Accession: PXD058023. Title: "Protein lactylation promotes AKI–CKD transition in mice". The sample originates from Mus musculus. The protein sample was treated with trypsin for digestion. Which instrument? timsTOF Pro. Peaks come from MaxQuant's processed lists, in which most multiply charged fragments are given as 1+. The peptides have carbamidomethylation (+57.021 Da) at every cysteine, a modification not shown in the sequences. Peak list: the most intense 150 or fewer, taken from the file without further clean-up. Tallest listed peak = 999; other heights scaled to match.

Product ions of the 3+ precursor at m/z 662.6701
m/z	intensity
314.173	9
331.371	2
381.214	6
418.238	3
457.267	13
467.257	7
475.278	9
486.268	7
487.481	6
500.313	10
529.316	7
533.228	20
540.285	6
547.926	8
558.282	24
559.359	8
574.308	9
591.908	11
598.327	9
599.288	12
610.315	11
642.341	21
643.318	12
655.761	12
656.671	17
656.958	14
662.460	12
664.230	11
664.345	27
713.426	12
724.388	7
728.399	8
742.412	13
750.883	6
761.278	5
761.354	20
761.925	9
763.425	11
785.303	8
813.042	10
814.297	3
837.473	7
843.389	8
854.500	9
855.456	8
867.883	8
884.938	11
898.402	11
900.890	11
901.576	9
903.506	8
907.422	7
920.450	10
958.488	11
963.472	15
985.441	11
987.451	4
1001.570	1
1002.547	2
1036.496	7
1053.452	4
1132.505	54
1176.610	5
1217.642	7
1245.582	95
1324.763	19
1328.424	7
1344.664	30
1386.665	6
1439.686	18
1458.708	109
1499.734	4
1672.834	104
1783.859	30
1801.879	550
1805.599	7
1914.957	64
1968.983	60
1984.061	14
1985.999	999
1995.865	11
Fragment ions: 533.228 [y4], 761.354 [y6], 898.402 [y7], 985.441 [y8], 1132.505 [y9], 1245.582 [y10], 1344.664 [y11], 1458.708 [y12], 1672.834 [y13], 558.282 [y13+++], 1801.879 [y14], 1914.957 [y15], 314.173 [b3], 642.341 [b5], 854.500 [b7], 1001.570 [b8], 1783.859 [y14-H2O], 724.388 [b6-NH3], 837.473 [b7-NH3], 656.671 [prec-H2O+++], 1985.999 [prec], 457.267 [internal-IEK(hib)]
Call: AIEK(hib)NVLFSHLDDNER (confidence 90%)
Modified residues: hydroxyisobutyrylation on K4
Theoretical neutral mass: 1984.9854 Da
Precursor error: +1.5 ppm
Explained intensity: 79%
Backbone bonds with an ion: 11 of 15
From protein: cAMP-dependent protein kinase type I-alpha regulatory subunit (Prkar1a, Q9DBC7)
Residues: 131-146
Organism: Mus musculus
Precursor neutral mass: 1984.988 Da
Order not shown by the fragments: L11-D12, D13-R16